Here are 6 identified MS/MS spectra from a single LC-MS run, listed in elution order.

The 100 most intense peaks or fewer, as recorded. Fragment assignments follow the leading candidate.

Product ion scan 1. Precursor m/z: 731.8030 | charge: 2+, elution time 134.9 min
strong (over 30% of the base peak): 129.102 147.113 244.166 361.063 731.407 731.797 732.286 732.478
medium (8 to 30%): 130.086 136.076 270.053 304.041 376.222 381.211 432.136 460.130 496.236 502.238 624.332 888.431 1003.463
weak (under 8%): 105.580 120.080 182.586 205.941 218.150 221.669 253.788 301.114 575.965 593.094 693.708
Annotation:
y1 +K	147.11
y2 +A	218.15
y3 +Y	381.21
y4 +D	496.24
y5 +K	624.33
y7 +TY	888.43
y8 +D	1003.46
y8 2+	502.24
b2 +C[Pyro-carbamidomethyl]C[Carbamidomethyl]	304.04
b3 +G	361.06
b4 +V	460.13
y1-H2O	129.10
y1-NH3	130.09
a4	432.14
parent 2+	731.80
imm. Y	136.08
ID: C[Pyro-carbamidomethyl]C[Carbamidomethyl]GVDTYKDYAK (fairly high, 90%)
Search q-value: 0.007
Precursor neutral mass: 1461.591 Da

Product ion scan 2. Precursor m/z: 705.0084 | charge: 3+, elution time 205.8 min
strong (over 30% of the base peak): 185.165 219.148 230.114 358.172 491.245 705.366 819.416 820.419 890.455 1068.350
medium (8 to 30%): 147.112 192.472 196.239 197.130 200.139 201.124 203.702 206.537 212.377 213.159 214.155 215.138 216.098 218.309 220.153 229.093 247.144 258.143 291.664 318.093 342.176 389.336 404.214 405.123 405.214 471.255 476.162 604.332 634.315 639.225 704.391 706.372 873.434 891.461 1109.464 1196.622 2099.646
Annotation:
y1 +K	147.11
y4 +GAE	404.21
y5 +S	491.25
y6 +L	604.33
y8 +NT	819.42
y9 +A	890.46
b2 +TQ	230.11
b3 +Q	358.17
b4 +I	471.26
b5 +Y	634.32
b10	1109.46
y2-H2O	258.14
y9-NH3	873.43
TL-H2O internal	197.13
LS internal	201.12
TL internal	215.14
NT internal	216.10
SDD internal	318.09
SSDD internal	405.12
QIY internal	405.21
y8 isotope	820.42
y9 isotope	891.46
ID: TQQIYASSDDIANTLSGAEK as its M+1 isotope (high, 99%)
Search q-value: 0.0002
Precursor neutral mass: 2112.003 Da (M+1 peak)

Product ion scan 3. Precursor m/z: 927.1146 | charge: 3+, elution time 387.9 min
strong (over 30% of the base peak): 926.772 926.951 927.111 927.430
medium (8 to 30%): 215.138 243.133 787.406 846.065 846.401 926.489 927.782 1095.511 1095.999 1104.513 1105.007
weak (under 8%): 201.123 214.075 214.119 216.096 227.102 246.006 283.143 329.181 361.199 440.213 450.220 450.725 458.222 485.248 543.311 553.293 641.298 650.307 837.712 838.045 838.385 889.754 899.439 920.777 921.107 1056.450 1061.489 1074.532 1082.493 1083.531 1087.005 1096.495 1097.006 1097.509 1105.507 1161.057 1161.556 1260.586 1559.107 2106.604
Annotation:
y3 +FYR	485.25
y6 +REE	899.44
y6 2+	450.22
y9 2+ +ERD	650.31
y17 2+	1104.51
y18 2+ +I	1161.06
y20 3+ +NT	846.07
b2 +IE	243.13
b4 +NT	458.22
y9-H2O 2+	641.30
y17-H2O 2+	1095.51
y17-NH3 2+	1096.00
b4-H2O	440.21
b5-H2O	553.29
a2	215.14
a3	329.18
parent-H2O 3+	920.78
parent 3+	926.77
IS internal	201.12
NT internal	216.10
y6 2+ isotope	450.73
y20 3+ isotope	846.40
parent-H2O 3+ isotope	921.11
parent 3+ isotope	927.11
y17-NH3 2+ isotope	1096.50
y17-NH3 2+ 2nd isotope	1097.01
y17-NH3 2+ 3rd isotope	1097.51
y17 2+ isotope	1105.01
y17 2+ 2nd isotope	1105.51
y18 2+ isotope	1161.56
ID: IENTISYITSELDERDREEFYR as its M+1 isotope (fairly high, 90%)
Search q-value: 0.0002
Precursor neutral mass: 2778.322 Da (M+1 peak)

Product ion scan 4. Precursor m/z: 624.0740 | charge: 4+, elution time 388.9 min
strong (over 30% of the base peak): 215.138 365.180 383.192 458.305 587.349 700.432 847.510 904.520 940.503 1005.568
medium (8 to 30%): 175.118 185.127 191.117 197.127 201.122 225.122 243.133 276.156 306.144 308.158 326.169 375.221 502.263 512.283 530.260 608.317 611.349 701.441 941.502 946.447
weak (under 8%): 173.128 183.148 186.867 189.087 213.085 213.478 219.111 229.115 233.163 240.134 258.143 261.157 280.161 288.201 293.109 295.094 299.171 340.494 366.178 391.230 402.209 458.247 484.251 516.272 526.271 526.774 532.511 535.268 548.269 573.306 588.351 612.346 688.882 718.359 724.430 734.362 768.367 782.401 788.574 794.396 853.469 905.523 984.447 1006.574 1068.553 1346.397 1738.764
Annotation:
y2 +EK	276.16
y3 +V	375.22
y4 +H	512.28
y5 +V	611.35
y6 +L	724.43
y7 +E	853.47
y8 +S	940.50
y9 +Q	1068.55
y10 2+ +F	608.32
y13 3+ +IFA	516.27
b2 +IA	185.13
b6	734.36
b8 +PD	946.45
b9 2+ +I	530.26
y2-H2O	258.14
y9-NH3 2+	526.27
b13-NH3 2+	768.37
y9-NH3 2+ isotope	526.77
y8 isotope	941.50
ID: IAEEKYPDIFAFQSELVHVEK as its M+1 isotope (high, 99%)
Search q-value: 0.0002
Precursor neutral mass: 2492.267 Da (M+1 peak)

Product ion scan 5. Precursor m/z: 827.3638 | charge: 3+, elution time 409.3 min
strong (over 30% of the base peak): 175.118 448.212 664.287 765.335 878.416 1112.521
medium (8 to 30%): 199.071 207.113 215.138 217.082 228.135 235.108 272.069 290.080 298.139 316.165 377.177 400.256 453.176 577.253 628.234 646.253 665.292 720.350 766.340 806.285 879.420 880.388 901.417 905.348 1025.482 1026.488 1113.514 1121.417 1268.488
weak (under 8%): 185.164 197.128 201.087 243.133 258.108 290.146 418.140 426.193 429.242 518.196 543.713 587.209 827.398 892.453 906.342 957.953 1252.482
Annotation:
y1 +R	175.12
y2 +D	290.15
y3 +S	377.18
y4 +A	448.21
y5 +E	577.25
y6 +S	664.29
y7 +T	765.34
y8 +I	878.42
y9 +F	1025.48
y10 +S	1112.52
b2 +EC[Carbamidomethyl]	290.08
b5 +VQE	646.25
b6 +C[Carbamidomethyl]	806.29
b7 +V	905.35
b9 +SE	1121.42
b10 +F	1268.49
b2-H2O	272.07
b5-H2O	628.23
IT-H2O internal	197.13
SE-H2O internal	199.07
EA internal	201.09
SF-CO internal	207.11
IT internal	215.14
SE internal	217.08
VQ internal	228.14
SF internal	235.11
QE internal	258.11
QEC[Carbamidomethyl] internal	418.14
y6 isotope	665.29
y7 isotope	766.34
y8 isotope	879.42
y9 isotope	1026.49
y10 isotope	1113.51
ID: EC[Carbamidomethyl]VQEC[Carbamidomethyl]VSEFVSFITSEASDR as its M+1 isotope (high, 99%)
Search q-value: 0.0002
Precursor neutral mass: 2479.070 Da (M+1 peak)

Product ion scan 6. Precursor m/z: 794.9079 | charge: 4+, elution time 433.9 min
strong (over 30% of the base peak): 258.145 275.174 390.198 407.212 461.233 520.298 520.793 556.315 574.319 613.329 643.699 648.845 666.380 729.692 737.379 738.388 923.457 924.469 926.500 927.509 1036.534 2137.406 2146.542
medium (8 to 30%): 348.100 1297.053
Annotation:
y2 +QK	275.17
y3 +D	390.20
y4 +A	461.23
y5 +I	574.32
y6 +Y	737.38
y7 +W	923.46
y8 +I	1036.53
b6	666.38
b8 +M[Oxidation]L	926.50
y2-NH3	258.15
y5-H2O	556.32
y6 isotope	738.39
b8 isotope	927.51
ID: LPNELVM[Oxidation]LIADAVLGSDDQQIWYIADQK as its M+2 isotope (fairly high, 90%)
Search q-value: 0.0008
Precursor neutral mass: 3175.602 Da (M+2 peak)

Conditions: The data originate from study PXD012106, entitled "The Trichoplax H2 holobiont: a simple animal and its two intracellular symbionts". Taxonomy: Trichoplax sp. H2. The sample: material: whole animals. Protease: trypsin. The instrument was Q Exactive, and the fragmentation method was HCD.